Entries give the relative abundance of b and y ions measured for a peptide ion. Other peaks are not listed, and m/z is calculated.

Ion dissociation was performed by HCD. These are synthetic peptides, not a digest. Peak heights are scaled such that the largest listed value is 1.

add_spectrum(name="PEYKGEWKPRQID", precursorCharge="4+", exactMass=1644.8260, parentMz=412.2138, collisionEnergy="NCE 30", masses=[134.045, 227.103, 247.129, 259.634, 288.145, 314.674, 340.171, 352.666, 378.722, 390.166, 419.563, 424.556, 445.706, 467.242, 471.761, 473.917, 504.937, 509.753, 516.932, 518.261, 531.289, 564.793, 628.341, 628.841, 636.330, 700.359, 704.325, 756.436, 890.404], heights=[0.45, 0.53, 0.05, 0.04, 0.06, 0.10, 0.03, 0.04, 0.06, 0.15, 0.07, 0.11, 0.06, 0.27, 0.10, 0.13, 0.12, 0.10, 0.07, 0.04, 0.05, 0.34, 1.00, 0.16, 0.04, 0.06, 0.07, 0.06, 0.04], label=["y1", "b2", "y2", "b4++", "b5++", "y5++", "b8+++", "b6++", "y6++", "b3", "y10+++", "b10+++", "b7++", "b11+++", "y7++", "y11+++", "b12+++", "b8++", "y12+++", "b4", "y4", "y9++", "y5", "y10++", "b10++", "b11++", "b6", "y6", "b7"])

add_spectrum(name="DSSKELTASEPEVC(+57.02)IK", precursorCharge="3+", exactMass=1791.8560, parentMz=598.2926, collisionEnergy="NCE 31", masses=[147.113, 203.066, 260.197, 373.199, 381.187, 420.228, 519.296, 547.236, 648.339, 660.320, 745.391, 761.368, 832.405, 874.434, 919.437, 961.466, 1032.503, 1048.479], heights=[0.05, 0.05, 0.03, 0.69, 0.03, 0.13, 0.17, 0.04, 0.13, 0.08, 1.00, 0.11, 0.10, 0.05, 0.06, 0.07, 0.02, 0.04], label=["y1", "b2", "y2", "y6++", "b7++", "y3", "y4", "b5", "y5", "b6", "y6", "b7", "b8", "y7", "b9", "y8", "y9", "b10"])

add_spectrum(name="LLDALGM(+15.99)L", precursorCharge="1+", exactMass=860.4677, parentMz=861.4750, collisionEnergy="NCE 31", masses=[227.175, 279.137, 336.159, 342.202, 413.239, 449.243, 520.280, 526.324, 583.345, 635.307, 730.380, 748.391], heights=[0.23, 0.34, 0.37, 0.72, 1.00, 0.22, 0.08, 0.13, 0.15, 0.04, 0.08, 0.03], label=["b2", "y2", "y3", "b3", "b4", "y4", "y5", "b5", "b6", "y6", "b7", "y7"])

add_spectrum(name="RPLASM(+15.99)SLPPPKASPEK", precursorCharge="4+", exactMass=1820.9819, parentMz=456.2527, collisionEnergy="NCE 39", masses=[147.113, 254.161, 317.515, 330.190, 367.245, 373.208, 378.716, 380.195, 384.220, 427.243, 438.282, 460.240, 462.243, 475.769, 525.314, 531.277, 659.372, 672.350, 756.425, 759.382, 853.478, 950.531], heights=[0.39, 0.29, 0.05, 0.08, 0.44, 0.36, 0.27, 0.06, 0.08, 1.00, 0.61, 0.20, 0.03, 0.57, 0.41, 0.26, 0.18, 0.17, 0.75, 0.23, 0.61, 0.29], label=["y1", "b2", "y9+++", "y6++", "b3", "y3", "y7++", "b7++", "y11+++", "y8++", "b4", "y4", "y13+++", "y9++", "b5", "y5", "y6", "b6", "y7", "b7", "y8", "y9"])

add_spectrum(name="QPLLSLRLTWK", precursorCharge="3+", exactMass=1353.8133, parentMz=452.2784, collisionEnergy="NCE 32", masses=[147.113, 226.119, 333.192, 352.216, 408.758, 434.240, 452.274, 508.816, 511.821, 547.324, 565.358, 604.861, 613.885, 703.425, 816.509, 903.541, 1016.625], heights=[0.39, 0.04, 0.13, 0.03, 0.10, 0.04, 1.00, 0.75, 0.04, 0.06, 0.46, 0.22, 0.04, 0.06, 0.04, 0.22, 0.06], label=["y1", "b2", "y2", "y5++", "y6++", "y3", "y7++", "y8++", "b9++", "y4", "y9++", "b10++", "y10++", "y5", "y6", "y7", "y8"])

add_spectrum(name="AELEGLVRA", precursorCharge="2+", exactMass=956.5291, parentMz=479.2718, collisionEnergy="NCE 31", masses=[201.087, 246.156, 314.171, 345.224, 379.232, 443.214, 458.309, 515.330, 644.373, 757.457, 868.489, 886.499], heights=[0.66, 0.08, 0.09, 0.12, 0.03, 0.01, 0.07, 1.00, 0.85, 0.80, 0.04, 0.03], label=["b2", "y2", "b3", "y3", "y7++", "b4", "y4", "y5", "y6", "y7", "b8", "y8"])

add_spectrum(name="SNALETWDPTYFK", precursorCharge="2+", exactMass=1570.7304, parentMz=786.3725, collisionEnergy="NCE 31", masses=[147.113, 202.082, 273.119, 294.181, 386.203, 457.245, 515.246, 558.292, 616.294, 655.345, 770.372, 956.451, 1057.499, 1186.542, 1299.626, 1370.663], heights=[0.07, 0.79, 0.95, 0.16, 0.08, 0.13, 0.03, 0.04, 0.02, 1.00, 0.19, 0.19, 0.34, 0.34, 0.13, 0.07], label=["y1", "b2", "b3", "y2", "b4", "y3", "b5", "y4", "b6", "y5", "y6", "y7", "y8", "y9", "y10", "y11"])

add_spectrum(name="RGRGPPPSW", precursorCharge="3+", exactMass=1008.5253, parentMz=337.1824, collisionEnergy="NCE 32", masses=[185.619, 205.097, 214.130, 262.656, 311.183, 359.709, 370.231, 403.225, 427.252, 718.411], heights=[0.03, 0.15, 0.43, 1.00, 0.49, 0.17, 0.02, 0.12, 0.02, 0.05], label=["b3++", "y1", "b2", "b5++", "b6++", "b7++", "b3", "b8++", "b4", "b7"])

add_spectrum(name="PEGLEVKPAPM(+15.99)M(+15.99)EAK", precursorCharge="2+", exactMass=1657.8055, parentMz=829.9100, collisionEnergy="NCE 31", masses=[147.113, 218.150, 227.103, 284.124, 347.193, 397.208, 494.228, 526.251, 625.319, 688.352, 716.862, 721.339, 738.316, 753.414, 756.857, 781.384, 809.353, 850.467, 906.406, 921.504, 1034.501, 1133.569, 1165.592, 1262.612, 1432.717], heights=[0.08, 0.18, 0.27, 0.48, 0.05, 0.38, 0.08, 0.85, 0.70, 0.02, 0.18, 0.08, 0.30, 0.50, 0.08, 0.08, 0.05, 0.02, 1.00, 0.20, 0.30, 0.20, 0.02, 0.10, 0.02], label=["y1", "y2", "b2", "b3", "y3", "b4", "y4", "b5", "b6", "y12++", "y13++", "b13++", "y6", "b7", "b14++", "y14++", "y7", "b8", "y8", "b9", "y9", "y10", "b11", "y11", "y13"])

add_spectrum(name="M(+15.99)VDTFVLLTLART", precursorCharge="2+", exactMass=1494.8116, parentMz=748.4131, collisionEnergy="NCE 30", masses=[120.066, 247.111, 276.167, 347.204, 362.138, 460.288, 463.186, 561.336, 610.254, 674.420, 709.323, 787.504, 822.407, 886.572, 935.491, 1033.641, 1134.688, 1249.715, 1348.783], heights=[0.02, 0.47, 0.10, 0.18, 0.41, 0.26, 0.25, 0.65, 0.16, 0.64, 0.14, 1.00, 0.08, 0.82, 0.02, 0.50, 0.41, 0.88, 0.08], label=["y1", "b2", "y2", "y3", "b3", "y4", "b4", "y5", "b5", "y6", "b6", "y7", "b7", "y8", "b8", "y9", "y10", "y11", "y12"])